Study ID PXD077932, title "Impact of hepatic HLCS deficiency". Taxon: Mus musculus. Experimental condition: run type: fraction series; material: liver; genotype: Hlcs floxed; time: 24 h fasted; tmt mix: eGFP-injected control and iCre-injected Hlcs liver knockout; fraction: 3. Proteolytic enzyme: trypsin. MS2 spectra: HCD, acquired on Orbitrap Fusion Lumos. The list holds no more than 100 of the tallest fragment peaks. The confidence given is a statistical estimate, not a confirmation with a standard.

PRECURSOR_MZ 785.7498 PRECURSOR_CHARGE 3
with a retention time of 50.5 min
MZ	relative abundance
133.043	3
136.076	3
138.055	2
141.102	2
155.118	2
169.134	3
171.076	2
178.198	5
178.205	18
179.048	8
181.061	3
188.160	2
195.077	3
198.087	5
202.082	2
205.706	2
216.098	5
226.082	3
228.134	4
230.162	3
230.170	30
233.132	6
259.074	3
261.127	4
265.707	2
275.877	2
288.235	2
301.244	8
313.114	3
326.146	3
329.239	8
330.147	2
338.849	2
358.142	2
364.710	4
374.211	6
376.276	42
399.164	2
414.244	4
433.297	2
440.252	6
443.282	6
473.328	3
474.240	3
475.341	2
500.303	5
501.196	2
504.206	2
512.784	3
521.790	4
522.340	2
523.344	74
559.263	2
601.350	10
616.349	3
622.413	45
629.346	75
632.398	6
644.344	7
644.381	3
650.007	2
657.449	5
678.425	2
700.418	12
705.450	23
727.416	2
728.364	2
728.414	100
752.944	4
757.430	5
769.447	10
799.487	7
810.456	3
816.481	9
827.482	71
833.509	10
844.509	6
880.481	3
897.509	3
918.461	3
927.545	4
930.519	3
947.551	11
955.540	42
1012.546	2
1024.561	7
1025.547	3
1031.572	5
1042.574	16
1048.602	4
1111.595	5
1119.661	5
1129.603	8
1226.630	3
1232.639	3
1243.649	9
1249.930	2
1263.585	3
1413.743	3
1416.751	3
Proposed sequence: (tmt)-VNGEVVQSSNTNQM(ox)VFK(tmt)
Posterior probability: 0.99
Could also be: none close
Elemental formula: C95[13C]8H169N25[15N]2O33S | Protein's organism: Mus musculus
Peak annotations: [(198.087, "internal-QS-18"), (202.082, "internal-SN"), (216.098, "internal-QS"), (228.134, "internal-VQ"), (230.170, "intact tag"), (301.244, "a1"), (329.239, "b1"), (376.276, "y1"), (443.282, "b2"), (500.303, "b3"), (523.344, "y2"), (601.350, "a4"), (622.413, "y3"), (629.346, "b4"), (700.418, "a5"), (705.450, "y4-64"), (728.414, "b5"), (769.447, "y4"), (799.487, "a6"), (810.456, "b6-17"), (827.482, "b6"), (833.509, "y5-64"), (880.481, "y5-17"), (897.509, "y5"), (927.545, "a7"), (947.551, "y6-64"), (955.540, "b7"), (1024.561, "b8-18"), (1025.547, "b8-17"), (1042.574, "b8"), (1048.602, "y7-64"), (1111.595, "b9-18"), (1129.603, "b9"), (1226.630, "y8"), (1243.649, "b10")]